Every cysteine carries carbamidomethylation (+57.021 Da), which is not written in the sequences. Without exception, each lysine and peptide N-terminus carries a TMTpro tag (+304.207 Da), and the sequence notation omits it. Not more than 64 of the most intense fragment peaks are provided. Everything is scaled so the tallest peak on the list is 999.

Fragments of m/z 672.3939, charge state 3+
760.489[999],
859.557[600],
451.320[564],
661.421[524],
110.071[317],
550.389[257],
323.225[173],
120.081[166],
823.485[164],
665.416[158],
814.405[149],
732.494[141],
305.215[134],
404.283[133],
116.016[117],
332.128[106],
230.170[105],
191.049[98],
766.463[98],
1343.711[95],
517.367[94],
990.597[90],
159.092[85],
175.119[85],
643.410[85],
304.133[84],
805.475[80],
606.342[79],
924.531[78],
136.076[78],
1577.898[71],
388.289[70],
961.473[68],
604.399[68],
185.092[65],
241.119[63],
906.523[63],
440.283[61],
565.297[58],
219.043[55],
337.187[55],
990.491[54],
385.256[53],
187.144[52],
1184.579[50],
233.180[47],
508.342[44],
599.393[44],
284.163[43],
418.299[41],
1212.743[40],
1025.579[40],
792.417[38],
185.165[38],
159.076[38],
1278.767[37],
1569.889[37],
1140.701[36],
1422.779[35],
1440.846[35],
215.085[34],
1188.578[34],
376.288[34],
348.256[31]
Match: VLSGVVMTTGTDVK
Est. probability: 0.99
Theoretical neutral mass: 2014.1630 Da | Matched intensity: 59% | Protein's organism: Rattus norvegicus | Precursor neutral mass: 2014.160 Da | Stretches of unproven order: none
Peaks accounted for:
159.076,internal-TG
305.215,intact tag
376.288,a1
404.283,b1
451.320,y1
517.367,b2
550.389,y2
604.399,b3
643.410,b4-H2O
661.421,b4
665.416,y3
732.494,a5
760.489,b5
766.463,y4
805.475,y5-H2O
823.485,y5
859.557,b6
906.523,y6-H2O
924.531,y6
990.597,b7
1025.579,y7

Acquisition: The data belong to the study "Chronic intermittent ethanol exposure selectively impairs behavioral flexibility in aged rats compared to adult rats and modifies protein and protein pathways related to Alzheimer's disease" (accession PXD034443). Organism: Rattus norvegicus. The sample was digested using trypsin. The data come from Q Exactive HF.